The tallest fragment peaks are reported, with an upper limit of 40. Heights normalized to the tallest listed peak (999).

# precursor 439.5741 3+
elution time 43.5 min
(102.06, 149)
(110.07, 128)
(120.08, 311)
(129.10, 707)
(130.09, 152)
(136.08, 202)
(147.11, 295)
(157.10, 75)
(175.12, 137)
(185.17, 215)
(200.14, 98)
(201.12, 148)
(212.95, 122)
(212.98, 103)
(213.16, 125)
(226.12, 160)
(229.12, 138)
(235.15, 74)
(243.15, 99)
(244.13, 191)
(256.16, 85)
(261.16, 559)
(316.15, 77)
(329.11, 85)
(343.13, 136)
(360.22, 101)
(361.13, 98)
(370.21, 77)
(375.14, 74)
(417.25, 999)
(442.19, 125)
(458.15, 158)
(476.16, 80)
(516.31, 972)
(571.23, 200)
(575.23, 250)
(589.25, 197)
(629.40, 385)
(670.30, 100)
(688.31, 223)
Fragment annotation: 102.06 = imm E | 129.10 = y1-H2O | 130.09 = y1-NH3 | 147.11 = y1 | 157.10 = VG internal | 185.17 = VI-CO internal | 201.12 = a2 | 213.16 = VI internal | 229.12 = b2 | 243.15 = y2-H2O | 244.13 = y2-NH3 | 261.16 = y2 | 316.15 = b3 | 360.22 = y3 | 361.13 = SGSE internal | 370.21 = VGVN internal | 417.25 = y4 | 442.19 = b5-H2O | 516.31 = y5 | 571.23 = b6-H2O | 589.25 = b6 | 629.40 = y6 | 670.30 = b7-H2O | 688.31 = b7
Potential peptides: {"IDSGSEVIVGVNK": 0.99}
PTMs: none
Formula: C56H97N15O21
Calculated monoisotopic mass: 1315.6983 Da
Mass error: +1.6 ppm
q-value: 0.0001
Stretches of unproven order: I1-D2, G4-E6

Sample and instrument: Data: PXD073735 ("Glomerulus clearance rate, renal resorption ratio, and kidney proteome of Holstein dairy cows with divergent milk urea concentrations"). The sample was sourced from Bos taurus. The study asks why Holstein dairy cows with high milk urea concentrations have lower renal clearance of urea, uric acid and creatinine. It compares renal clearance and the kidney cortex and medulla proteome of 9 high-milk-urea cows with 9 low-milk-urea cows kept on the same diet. The sample: strain: German Holstein; material: kidney cortex and medulla; medium: total mixed ration, 15% crude protein. Digestion of the proteins employed trypsin. Data acquired on Q Exactive HF.